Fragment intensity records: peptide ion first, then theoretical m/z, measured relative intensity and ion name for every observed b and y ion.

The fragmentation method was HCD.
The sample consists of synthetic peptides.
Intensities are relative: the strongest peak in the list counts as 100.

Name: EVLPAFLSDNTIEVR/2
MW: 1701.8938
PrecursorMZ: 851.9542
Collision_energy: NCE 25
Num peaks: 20
175.119 2 y1
229.118 20 b2
274.187 3 y2
342.202 6 b3
403.230 4 y3
510.292 2 b5
597.312 2 y10++
617.362 1 y5
657.361 5 b6
681.357 100 y12++
731.405 3 y6
737.899 27 y13++
770.445 3 b7
846.432 5 y7
933.464 21 y8
1046.548 15 y9
1193.616 10 y10
1264.653 4 y11
1361.706 29 y12
1474.790 1 y13

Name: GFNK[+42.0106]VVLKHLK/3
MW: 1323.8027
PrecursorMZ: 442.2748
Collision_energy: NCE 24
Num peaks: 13
147.113 5 y1
205.097 8 b2
260.197 4 y2
369.255 1 y6++
397.256 3 y3
418.789 2 y7++
503.842 13 y8++
525.351 3 y4
560.864 100 y9++
589.856 1 b10++
638.435 4 y5
737.503 6 y6
836.572 7 y7

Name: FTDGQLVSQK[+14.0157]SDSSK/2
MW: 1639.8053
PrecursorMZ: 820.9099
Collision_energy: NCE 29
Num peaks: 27
147.113 10 y1
234.145 11 y2
249.123 12 b2
321.177 37 y3
364.150 8 b3
421.172 7 b4
436.204 2 y4
523.236 12 y5
549.230 21 b5
610.828 3 y11++
639.338 92 y12++
662.314 17 b6
665.346 10 y6
696.852 68 y13++
747.376 30 y14++
747.857 16 b14++
761.383 10 b7
793.405 10 y7
880.437 100 y8
979.505 72 y9
1092.589 53 y10
1205.616 3 b11
1220.648 4 y11
1277.670 9 y12
1320.643 24 b12
1392.697 17 y13
1407.675 4 b13

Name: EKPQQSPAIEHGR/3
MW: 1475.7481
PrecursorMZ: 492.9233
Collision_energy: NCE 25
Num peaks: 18
185.103 2 y3++
232.140 3 y2
249.625 2 y4++
258.145 1 b2
306.161 4 b5++
369.199 8 y3
390.212 9 y7++
433.722 5 b8++
497.757 2 y9++
498.242 15 y4
561.786 2 y10++
610.313 100 y11++
611.326 20 y5
682.363 3 y6
698.347 3 b6
779.416 10 y7
866.437 8 b8
994.506 4 y9

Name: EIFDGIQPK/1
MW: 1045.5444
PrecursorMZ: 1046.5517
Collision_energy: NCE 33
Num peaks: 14
147.113 15 y1
243.134 32 b2
244.166 100 y2
372.224 34 y3
390.202 10 b3
485.308 10 y4
505.229 12 b4
542.330 77 y5
562.251 93 b5
657.357 27 y6
675.335 42 b6
803.393 14 b7
804.425 19 y7
917.509 4 y8

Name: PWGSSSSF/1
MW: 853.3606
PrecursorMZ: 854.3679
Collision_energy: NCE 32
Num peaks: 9
253.118 15 y2
284.139 100 b2
340.150 7 y3
341.161 54 b3
427.182 10 y4
428.193 41 b4
515.225 19 b5
571.236 10 y6
757.315 21 y7

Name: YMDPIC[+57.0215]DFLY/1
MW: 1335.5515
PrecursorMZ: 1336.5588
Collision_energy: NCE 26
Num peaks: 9
410.138 7 b3
507.191 8 b4
620.275 19 b5
717.291 13 y5
780.305 24 b6
895.332 27 b7
927.428 56 y7
1042.401 100 b8
1155.485 80 b9

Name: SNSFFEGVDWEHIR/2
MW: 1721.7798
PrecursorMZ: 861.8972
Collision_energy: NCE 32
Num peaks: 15
175.119 68 y1
202.082 67 b2
288.203 17 y2
289.114 61 b3
425.262 37 y3
436.183 13 b4
554.305 20 y4
740.384 100 y5
855.411 72 y6
954.479 29 y7
1011.501 99 y8
1140.543 99 y9
1287.612 83 y10
1434.680 15 y11
1521.712 14 y12